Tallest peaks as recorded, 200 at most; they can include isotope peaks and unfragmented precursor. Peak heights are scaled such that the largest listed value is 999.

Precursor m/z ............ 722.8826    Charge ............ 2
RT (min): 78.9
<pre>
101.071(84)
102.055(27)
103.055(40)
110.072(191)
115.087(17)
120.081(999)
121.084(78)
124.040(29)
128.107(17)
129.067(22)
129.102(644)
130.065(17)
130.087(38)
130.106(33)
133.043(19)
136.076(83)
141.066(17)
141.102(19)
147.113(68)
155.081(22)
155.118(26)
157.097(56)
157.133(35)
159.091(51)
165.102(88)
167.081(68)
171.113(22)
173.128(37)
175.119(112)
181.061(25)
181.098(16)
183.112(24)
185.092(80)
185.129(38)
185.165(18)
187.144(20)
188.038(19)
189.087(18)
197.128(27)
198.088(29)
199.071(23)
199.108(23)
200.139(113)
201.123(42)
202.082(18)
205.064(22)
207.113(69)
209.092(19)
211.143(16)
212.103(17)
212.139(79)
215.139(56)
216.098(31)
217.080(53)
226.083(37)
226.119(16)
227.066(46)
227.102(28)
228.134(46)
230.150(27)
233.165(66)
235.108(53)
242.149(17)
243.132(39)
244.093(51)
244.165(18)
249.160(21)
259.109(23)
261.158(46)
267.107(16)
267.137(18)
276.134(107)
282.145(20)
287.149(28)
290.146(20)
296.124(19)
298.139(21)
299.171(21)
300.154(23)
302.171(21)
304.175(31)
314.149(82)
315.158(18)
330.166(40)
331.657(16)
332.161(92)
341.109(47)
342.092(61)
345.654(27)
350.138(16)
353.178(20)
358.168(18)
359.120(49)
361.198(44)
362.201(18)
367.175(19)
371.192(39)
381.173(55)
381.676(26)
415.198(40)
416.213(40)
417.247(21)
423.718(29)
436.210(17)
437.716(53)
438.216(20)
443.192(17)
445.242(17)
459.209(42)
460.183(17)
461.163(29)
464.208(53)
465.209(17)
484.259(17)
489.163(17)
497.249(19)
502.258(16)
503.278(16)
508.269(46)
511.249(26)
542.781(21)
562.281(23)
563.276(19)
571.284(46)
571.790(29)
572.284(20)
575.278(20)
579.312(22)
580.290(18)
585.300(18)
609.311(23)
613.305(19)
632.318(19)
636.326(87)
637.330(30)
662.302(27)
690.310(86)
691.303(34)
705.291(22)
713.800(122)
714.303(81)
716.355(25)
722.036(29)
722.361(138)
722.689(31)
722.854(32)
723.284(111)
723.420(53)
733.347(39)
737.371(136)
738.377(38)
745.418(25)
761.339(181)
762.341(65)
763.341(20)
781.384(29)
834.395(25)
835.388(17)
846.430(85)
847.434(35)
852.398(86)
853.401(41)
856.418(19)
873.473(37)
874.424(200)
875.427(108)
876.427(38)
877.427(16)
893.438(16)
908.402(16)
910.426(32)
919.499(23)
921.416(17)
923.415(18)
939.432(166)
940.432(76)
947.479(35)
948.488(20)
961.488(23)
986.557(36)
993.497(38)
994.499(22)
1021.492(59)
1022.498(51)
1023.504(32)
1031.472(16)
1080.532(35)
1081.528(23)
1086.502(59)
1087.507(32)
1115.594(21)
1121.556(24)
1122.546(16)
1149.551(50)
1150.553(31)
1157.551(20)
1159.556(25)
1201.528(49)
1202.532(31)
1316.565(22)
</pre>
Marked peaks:
  147.113 y1
  261.158 y2
  503.278 y4
  632.318 y5
  745.418 y6
  873.473 y7
  986.557 y8
  1115.594 y9
  217.080 b2
  330.166 b3
  459.209 b4
  129.102 y1-H2O
  130.087 y1-NH3
  199.071 b2-H2O
  189.087 a2
  302.171 a3
  101.071 imm Q
  102.055 imm E
  130.106 y1-H2O 13C
Leading candidate: TDLEIQIEELNK
Conf.: 90%
Molecular formula: C62H105N15O24; Calculated monoisotopic mass: 1443.7457 Da; Bond coverage: 9 of 11; Protein: Keratin, type I cytoskeletal 20 (Krt20, Q9D312); Residues: 195-206; Taxon: Mus musculus; Order not fixed by the main ion series: T1-D2, E9-L10
Likely interfering peptide: QDDFSDTGAFWR (2+), giving y1 175.119, b2 244.093, b3 359.120, y2 361.198, y3 508.269, y5 636.326, y6 737.371, y7 852.398, y8 939.432, y9 1086.502, y10 1201.528, y11 1316.565

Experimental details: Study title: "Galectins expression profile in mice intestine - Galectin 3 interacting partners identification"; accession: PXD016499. Source organism: Mus musculus. Sample conditions: strain: C57BL/6; material: jejunum enterocytes. Protease for the digest: trypsin. MS/MS fragmentation: HCD.